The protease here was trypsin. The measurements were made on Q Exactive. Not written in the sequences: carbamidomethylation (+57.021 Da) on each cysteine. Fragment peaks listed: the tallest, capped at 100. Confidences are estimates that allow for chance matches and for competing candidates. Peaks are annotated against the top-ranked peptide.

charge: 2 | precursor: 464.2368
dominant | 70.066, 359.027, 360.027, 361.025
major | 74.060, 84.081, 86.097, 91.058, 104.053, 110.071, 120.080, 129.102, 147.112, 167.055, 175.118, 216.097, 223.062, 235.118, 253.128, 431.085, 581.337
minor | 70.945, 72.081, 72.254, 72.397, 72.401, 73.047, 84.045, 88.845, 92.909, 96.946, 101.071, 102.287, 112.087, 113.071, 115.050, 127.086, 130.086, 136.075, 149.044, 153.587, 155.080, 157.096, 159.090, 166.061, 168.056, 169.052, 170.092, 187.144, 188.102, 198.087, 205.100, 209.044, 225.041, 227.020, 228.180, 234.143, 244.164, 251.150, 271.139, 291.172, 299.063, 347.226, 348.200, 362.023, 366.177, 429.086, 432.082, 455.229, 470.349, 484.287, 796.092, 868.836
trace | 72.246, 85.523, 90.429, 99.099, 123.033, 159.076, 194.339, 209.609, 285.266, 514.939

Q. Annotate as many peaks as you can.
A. 70.066 = imm. P, 74.060 = imm. T, 84.081 = imm. K-NH3, 86.097 = imm. L/I, 104.053 = imm. M, 110.071 = imm. H, 115.050 = b2, 129.102 = y1-H2O, 130.086 = y1-NH3, 147.112 = y1, 188.102 = a3, 198.087 = b3-H2O, 216.097 = b3, 234.143 = y2, 291.172 = y5^2, 347.226 = y3, 348.200 = internal PHL, 455.229 = parent-H2O^2, 484.287 = y4, 581.337 = y5

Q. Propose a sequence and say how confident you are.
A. GGTMPHLSK, firm, 99%